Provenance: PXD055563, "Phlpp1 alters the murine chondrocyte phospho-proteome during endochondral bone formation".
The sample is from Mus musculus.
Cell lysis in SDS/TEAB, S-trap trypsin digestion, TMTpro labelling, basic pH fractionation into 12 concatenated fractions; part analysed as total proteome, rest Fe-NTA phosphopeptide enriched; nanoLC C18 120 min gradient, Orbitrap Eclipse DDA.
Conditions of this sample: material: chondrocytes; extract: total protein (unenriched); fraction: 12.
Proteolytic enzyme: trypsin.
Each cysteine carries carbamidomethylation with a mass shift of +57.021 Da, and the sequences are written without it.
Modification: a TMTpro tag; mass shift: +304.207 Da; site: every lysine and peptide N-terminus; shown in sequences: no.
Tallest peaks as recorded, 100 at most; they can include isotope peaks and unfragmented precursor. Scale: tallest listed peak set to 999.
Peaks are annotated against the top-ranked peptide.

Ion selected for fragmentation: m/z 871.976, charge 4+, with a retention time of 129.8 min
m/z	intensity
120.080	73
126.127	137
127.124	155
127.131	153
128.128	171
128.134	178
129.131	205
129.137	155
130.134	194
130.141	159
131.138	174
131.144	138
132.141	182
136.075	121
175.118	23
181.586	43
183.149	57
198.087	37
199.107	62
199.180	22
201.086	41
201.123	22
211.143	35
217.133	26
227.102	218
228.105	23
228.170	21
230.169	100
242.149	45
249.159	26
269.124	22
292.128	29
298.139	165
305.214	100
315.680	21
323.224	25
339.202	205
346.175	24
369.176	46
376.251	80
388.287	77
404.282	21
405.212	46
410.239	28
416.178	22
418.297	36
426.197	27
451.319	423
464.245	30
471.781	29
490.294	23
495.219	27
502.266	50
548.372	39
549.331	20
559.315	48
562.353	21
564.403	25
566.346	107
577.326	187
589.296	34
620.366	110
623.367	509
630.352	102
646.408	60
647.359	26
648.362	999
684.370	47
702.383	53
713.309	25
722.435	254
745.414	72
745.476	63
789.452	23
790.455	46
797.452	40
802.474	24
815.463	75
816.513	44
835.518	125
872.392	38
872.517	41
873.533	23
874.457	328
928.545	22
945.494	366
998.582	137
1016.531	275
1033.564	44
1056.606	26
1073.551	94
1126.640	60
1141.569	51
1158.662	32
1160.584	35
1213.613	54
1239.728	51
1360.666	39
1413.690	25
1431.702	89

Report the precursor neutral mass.
Multiplying (m/z − 1.00728) by 4 gives a neutral mass of 3483.875 Da.

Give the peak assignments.
m/z 451.32: y1+
m/z 566.35: y2+
m/z 623.37: y3+
m/z 722.44: y4+
m/z 835.52: y5+
m/z 998.58: y6+
m/z 1126.64: y7+
m/z 1239.73: y8+
m/z 620.37: y8++
m/z 376.25: b1+
m/z 490.29: b3+
m/z 577.33: b4+
m/z 648.36: b5+
m/z 745.41: b6+
m/z 874.46: b7+
m/z 945.49: b8+
m/z 1016.53: b9+
m/z 1073.55: b10+
m/z 1160.58: b11+
m/z 1360.67: b13+
m/z 1431.70: b14+
m/z 559.32: b4-H2O+
m/z 630.35: b5-H2O+
m/z 1213.61: b12-H2O+
m/z 1413.69: b14-H2O+
m/z 549.33: a4+
m/z 183.15: PL-CO internal
m/z 199.11: PE-CO internal
m/z 201.09: EA internal
m/z 201.12: SL internal
m/z 211.14: PL internal
m/z 227.10: PE internal
m/z 242.15: LQ internal
m/z 292.13: QY internal
m/z 298.14: APE internal
m/z 339.20: PLQ internal
m/z 369.18: APEA internal
m/z 405.21: LQY internal
m/z 410.24: APLQ internal
m/z 426.20: PEAAG internal
m/z 502.27: PLQY internal
m/z 589.30: PLQYS internal
m/z 702.38: PLQYSL internal
m/z 136.08: imm. Y
m/z 305.21: whole tag
m/z 126.13: reporter
m/z 127.12: reporter
m/z 127.13: reporter
m/z 128.13: reporter
m/z 128.13: reporter
m/z 129.13: reporter
m/z 129.14: reporter
m/z 130.13: reporter
m/z 130.14: reporter
m/z 131.14: reporter
m/z 131.14: reporter
m/z 132.14: reporter
m/z 228.11: PE internal iso1

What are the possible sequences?
AGGSAPEAAGSAEAPLQYSLLLQYLVGDK (99%)